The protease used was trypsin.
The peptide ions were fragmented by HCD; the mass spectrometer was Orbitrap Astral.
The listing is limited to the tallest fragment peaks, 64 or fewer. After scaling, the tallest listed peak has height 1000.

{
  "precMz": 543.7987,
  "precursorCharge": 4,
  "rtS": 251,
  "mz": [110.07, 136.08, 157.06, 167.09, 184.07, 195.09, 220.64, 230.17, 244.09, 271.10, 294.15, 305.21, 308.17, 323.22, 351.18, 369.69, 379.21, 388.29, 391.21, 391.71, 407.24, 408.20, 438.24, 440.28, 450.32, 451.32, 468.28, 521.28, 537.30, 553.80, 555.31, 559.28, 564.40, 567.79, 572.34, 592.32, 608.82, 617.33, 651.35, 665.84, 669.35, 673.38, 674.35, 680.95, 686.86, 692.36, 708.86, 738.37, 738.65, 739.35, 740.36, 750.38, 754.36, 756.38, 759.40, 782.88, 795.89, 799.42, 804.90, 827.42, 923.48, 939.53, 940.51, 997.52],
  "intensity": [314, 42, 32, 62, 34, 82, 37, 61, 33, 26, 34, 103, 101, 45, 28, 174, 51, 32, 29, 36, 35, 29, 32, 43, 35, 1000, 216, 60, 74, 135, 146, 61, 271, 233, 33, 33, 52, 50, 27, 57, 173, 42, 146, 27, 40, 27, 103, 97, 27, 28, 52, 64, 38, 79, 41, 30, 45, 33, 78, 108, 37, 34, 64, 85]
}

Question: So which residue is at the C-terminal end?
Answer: The residue is lysine (K).

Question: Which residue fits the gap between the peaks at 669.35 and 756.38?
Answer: Peak-to-peak difference 87.03; matches serine (S), residue mass 87.03.

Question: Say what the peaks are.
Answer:
451.32 → y1
564.40 → y2
939.53 → y5
673.38 → y9++
468.28 → b1
555.31 → b2
669.35 → b3
756.38 → b4
827.42 → b5
940.51 → b6
997.52 → b7
567.79 → b8++
617.33 → b9++
674.35 → b10++
754.36 → b11++
804.90 → b12++
537.30 → b2-H2O
738.37 → b4-H2O
739.35 → b4-NH3
923.48 → b6-NH3
559.28 → b8-NH3++
608.82 → b9-NH3++
665.84 → b10-NH3++
795.89 → b12-H2O++
440.28 → a1
799.42 → a5
167.09 → internal GH-CO
195.09 → internal GH
294.15 → internal GHV
308.17 → internal LGH
351.18 → internal HVN
379.21 → internal ALGH
407.24 → internal LGHV
408.20 → internal GHVN
110.07 → imm H
136.08 → imm Y
305.21 → whole tag

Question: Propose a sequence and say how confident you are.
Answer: (tmtpro)-YSNSALGHVNC(cam)TIK(tmtpro)
Posterior probability: 99%